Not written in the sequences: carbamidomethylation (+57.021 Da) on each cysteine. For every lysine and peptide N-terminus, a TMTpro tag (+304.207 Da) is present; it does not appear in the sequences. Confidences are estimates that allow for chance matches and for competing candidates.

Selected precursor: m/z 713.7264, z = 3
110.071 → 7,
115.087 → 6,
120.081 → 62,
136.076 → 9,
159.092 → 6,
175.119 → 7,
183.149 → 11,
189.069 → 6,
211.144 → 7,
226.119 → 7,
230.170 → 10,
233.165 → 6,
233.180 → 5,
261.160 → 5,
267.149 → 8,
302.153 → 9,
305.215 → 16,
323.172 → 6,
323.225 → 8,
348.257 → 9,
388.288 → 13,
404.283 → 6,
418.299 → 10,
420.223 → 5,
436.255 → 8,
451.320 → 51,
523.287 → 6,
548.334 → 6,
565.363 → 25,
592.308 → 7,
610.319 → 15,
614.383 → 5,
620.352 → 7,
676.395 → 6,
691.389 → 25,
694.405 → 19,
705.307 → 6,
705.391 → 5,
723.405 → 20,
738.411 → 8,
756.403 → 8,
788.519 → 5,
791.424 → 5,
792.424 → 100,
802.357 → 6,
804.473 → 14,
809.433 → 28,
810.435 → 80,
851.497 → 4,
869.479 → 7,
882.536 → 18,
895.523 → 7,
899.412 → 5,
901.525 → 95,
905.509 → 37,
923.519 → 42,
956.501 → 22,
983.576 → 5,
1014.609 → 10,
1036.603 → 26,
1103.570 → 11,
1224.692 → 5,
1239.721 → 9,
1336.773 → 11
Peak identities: 451.320 is y_1 +K, 565.363 is y_2 +N, 694.405 is y_3 +E, 809.433 is y_4 +D, 956.501 is y_5 +F, 1103.570 is y_6 +F, 436.255 is b_1 +M, 523.287 is b_2 +S, 610.319 is b_3 +S, 723.405 is b_4 +L, 810.435 is b_5 +S, 923.519 is b_6 +I, 1036.603 is b_7 +L, 548.334 is y_2-NH3, 676.395 is y_3-H2O, 791.424 is y_4-H2O, 592.308 is b_3-H2O, 705.391 is b_4-H2O, 792.424 is b_5-H2O, 905.509 is b_6-H2O, 895.523 is a_6, 233.165 is int LF-CO, 261.160 is int LF, 120.081 is imm(F), 305.215 is cleaved tag
Peptide candidates:
#1 MSSLSILFFDENK (99%)
Mods: only the fixed ones
Calculated monoisotopic mass: 2138.1579 Da
Precursor error: -0.2 ppm
Explained intensity: 60%
Taxon: Rattus norvegicus

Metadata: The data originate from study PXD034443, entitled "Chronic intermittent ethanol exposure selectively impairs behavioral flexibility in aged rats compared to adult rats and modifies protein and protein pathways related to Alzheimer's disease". Sample source (organism): Rattus norvegicus. Recorded for this sample: material: hippocampus; time: aged (70 weeks old at start); tmt mix: ethanol gavage and water gavage rats; fraction: 5. The enzyme used for digestion was trypsin. Instrument: Q Exactive HF.